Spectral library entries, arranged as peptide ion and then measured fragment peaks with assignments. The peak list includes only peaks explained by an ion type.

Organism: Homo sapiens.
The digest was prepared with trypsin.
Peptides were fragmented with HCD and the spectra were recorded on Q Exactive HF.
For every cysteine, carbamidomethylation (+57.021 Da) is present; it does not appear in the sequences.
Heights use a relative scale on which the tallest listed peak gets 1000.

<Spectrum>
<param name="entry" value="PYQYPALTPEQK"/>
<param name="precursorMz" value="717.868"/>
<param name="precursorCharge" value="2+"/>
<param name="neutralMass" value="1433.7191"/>
<mzs>129.102 130.086 136.076 147.113 169.097 181.097 199.108 227.103 233.128 257.161 258.144 261.123 264.134 275.172 282.181 292.129 355.161 361.188 371.172 372.155 383.229 386.204 389.182 404.216 442.249 455.193 456.208 483.257 484.241 501.266 524.249 535.221 552.245 578.805 584.305 602.314 609.325 697.388 715.397 786.439 833.424 865.473 883.487 934.469 1028.539 1029.535 1046.551 1156.599 1157.583 1174.608 1337.676</mzs>
<intensities>101 69 186 105 34 37 31 66 732 71 141 519 124 114 51 226 137 59 35 35 72 36 962 24 53 34 25 55 45 909 119 23 147 25 48 185 23 29 95 71 27 86 1000 33 26 31 308 23 86 78 43</intensities>
<annotation>"y1-H2O" "y1-NH3" "immonium Y" "y1" "int. PA" "int. TP-H2O" "int. TP" "int. PE" "a2" "y2-H2O" "y2-NH3" "b2" "int. YQ-CO" "y2" "int. PAL" "int. YQ" "int. PEQ" "a3" "b3-H2O" "b3-NH3" "int. PALT" "y3-H2O" "b3" "y3" "y8^2" "int. YQY" "int. TPEQ" "y4-H2O" "y4-NH3" "y4" "a4" "b4-NH3" "b4" "y10-H2O^2" "y5-H2O" "y5" "int. PALTPE" "y6-H2O" "y6" "y7" "b7" "y8-H2O" "y8" "b8" "y9-H2O" "y9-H2O 13C" "y9" "y10-H2O" "y10-NH3" "y10" "y11"</annotation>
</Spectrum>
Assignment confidence: firm